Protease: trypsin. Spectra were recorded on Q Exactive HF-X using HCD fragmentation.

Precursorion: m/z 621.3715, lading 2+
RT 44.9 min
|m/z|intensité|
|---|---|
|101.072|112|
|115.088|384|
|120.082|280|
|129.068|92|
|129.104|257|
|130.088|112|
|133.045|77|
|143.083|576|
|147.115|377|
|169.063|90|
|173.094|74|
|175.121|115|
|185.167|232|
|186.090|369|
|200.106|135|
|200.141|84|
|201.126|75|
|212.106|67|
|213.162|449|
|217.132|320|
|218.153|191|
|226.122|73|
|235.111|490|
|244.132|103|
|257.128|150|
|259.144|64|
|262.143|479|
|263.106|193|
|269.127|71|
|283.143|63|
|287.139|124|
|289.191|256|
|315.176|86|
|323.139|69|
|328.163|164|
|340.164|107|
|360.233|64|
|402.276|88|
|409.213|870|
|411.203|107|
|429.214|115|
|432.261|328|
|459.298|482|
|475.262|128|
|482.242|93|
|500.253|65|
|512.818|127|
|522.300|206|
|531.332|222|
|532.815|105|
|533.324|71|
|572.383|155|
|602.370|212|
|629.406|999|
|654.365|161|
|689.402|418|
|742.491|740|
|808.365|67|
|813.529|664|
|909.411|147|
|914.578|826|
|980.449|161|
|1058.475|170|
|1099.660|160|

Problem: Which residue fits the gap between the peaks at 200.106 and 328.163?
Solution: The gap amounts to 128.057; the matching residue is glutamine (Q) at residue mass 128.059.

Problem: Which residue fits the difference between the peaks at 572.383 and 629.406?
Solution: A difference of 57.023 is observed; it matches glycine (G), residue mass 57.021.

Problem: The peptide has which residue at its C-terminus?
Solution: K (lysine).

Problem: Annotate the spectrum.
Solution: {"147.115": "y1 +K", "218.153": "y2 +A", "289.191": "y3 +A", "402.276": "y4 +L", "459.298": "y5 +G", "572.383": "y6 +I", "629.406": "y7 +G", "742.491": "y8 +L", "813.529": "y9 +A", "914.578": "y10 +T", "1099.660": "y12 +GQ", "143.083": "b2 +AA", "200.106": "b3 +G", "328.163": "b4 +Q", "429.214": "b5 +T", "500.253": "b6 +A", "129.104": "y1-18", "130.088": "y1-17", "200.141": "y2-18", "201.126": "y2-17", "512.818": "y11-18^2", "411.203": "b5-18", "482.242": "b6-18", "115.088": "a2", "129.068": "internal-AG", "173.094": "internal-TA", "186.090": "internal-GQ", "257.128": "internal-AGQ", "269.127": "internal-GQT-18", "287.139": "internal-GQT", "101.072": "imm. Q"}

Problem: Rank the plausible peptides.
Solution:
1. AAGQTALGIGLAAK (confidence 99%)

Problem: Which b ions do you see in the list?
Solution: b2, b3, b4, b5 and b6.